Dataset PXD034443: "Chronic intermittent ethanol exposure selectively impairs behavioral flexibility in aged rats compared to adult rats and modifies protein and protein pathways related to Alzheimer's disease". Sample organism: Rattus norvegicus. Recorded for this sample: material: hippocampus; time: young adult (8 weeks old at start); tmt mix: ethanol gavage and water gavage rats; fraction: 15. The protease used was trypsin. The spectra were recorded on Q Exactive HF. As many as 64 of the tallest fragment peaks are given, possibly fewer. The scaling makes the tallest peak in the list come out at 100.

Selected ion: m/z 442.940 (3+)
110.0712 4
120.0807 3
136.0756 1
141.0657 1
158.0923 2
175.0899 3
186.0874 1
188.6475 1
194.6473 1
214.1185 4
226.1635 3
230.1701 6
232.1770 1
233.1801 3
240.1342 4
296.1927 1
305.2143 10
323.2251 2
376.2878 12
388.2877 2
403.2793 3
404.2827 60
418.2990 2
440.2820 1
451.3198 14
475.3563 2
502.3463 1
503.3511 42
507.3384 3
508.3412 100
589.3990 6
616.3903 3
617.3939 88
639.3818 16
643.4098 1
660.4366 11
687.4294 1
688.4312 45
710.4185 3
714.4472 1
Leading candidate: [+304.2071]-VVNAMGK[+304.2071] (prob. 0.99)
Modifications: a TMTpro tag on the N-terminus and a TMTpro tag on K7
Explained intensity: 89%
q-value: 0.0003
Neutral mass: 1325.798 Da
Marked peaks: 451.3198 = y1, 226.1635 = y1++, 508.3412 = y2, 639.3818 = y3, 710.4185 = y4, 404.2827 = b1, 503.3511 = b2, 617.3939 = b3, 688.4312 = b4, 376.2878 = a1, 475.3563 = a2, 589.3990 = a3, 660.4366 = a4, 158.0923 = internal NA-CO, 186.0874 = internal NA, 214.1185 = internal VN, 305.2143 = whole tag